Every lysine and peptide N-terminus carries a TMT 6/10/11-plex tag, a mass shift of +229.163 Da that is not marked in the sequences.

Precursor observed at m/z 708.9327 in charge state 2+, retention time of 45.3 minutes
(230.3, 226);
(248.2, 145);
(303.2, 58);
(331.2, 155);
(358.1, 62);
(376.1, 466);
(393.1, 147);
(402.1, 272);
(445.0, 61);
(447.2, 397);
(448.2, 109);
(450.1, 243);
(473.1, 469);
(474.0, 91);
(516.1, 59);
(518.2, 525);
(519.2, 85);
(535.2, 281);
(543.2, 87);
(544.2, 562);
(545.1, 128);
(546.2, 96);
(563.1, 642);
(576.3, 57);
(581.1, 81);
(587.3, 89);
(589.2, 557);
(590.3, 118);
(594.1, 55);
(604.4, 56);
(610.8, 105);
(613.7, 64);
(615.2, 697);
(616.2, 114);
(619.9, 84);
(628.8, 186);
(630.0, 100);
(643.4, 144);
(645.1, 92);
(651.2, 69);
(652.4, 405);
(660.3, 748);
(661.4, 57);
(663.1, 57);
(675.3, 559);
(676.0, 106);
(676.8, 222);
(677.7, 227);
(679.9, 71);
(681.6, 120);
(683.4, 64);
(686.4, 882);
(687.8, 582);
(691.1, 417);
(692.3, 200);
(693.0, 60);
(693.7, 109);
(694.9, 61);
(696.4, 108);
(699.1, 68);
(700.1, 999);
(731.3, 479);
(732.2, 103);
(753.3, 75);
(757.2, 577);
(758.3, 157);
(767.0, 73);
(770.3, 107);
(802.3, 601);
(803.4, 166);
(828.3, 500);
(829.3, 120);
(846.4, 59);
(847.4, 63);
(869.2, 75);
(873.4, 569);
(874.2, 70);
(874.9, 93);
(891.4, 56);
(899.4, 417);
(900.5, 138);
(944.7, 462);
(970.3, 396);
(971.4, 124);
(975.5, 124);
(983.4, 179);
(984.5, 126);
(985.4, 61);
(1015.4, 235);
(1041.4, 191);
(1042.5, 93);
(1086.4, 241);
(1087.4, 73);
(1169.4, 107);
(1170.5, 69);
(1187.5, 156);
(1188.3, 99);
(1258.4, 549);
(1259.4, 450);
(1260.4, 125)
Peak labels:
precursor-H2O^2: 700.1
b6: 686.4
y5: 660.3
b5: 615.2
y7: 802.3
b7: 757.2
y8: 873.4
b4: 544.2
y4: 589.2
y3: 518.2
b8: 828.3
y6: 731.3
b3: 473.1
y1: 376.1
b9: 899.4
y2: 447.2
b10: 970.3
b2: 402.1
y11: 1086.4
y10: 1015.4
b11: 1041.4
y7 13C: 803.4
b7 13C: 758.3
b1: 331.2
b9 13C: 900.5
b4 13C: 545.1
b10 13C: 971.4
b8 13C: 829.3
y4 13C: 590.3
b5 13C: 616.2
y2 13C: 448.2
y6 13C: 732.2
b11 13C: 1042.5
b3 13C: 474.0
a5: 587.3
y3 13C: 519.2
y11 13C: 1087.4
y8 13C: 874.2
y1-H2O: 358.1
a3: 445.0
a4: 516.1
a1: 303.2
y5 13C: 661.4
Top candidate: TAAAAAAAAAAK, 99%
Modified residues: only the fixed ones
Cleavages seen: 11 of 11
Protein: Large ribosomal subunit protein eL14 (RPL14, P50914)
Protein's organism: Homo sapiens
Observed mass: 1415.851 Da

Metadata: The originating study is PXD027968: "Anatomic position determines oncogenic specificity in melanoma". The sample comes from Homo sapiens. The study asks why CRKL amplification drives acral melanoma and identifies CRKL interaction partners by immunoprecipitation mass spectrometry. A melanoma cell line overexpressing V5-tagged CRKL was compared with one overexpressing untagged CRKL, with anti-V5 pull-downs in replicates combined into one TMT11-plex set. Proteins were digested with trypsin. MS/MS on Orbitrap Fusion Lumos, fragmentation by CID. Fragments were measured at unit resolution, so match them within 0.5 m/z.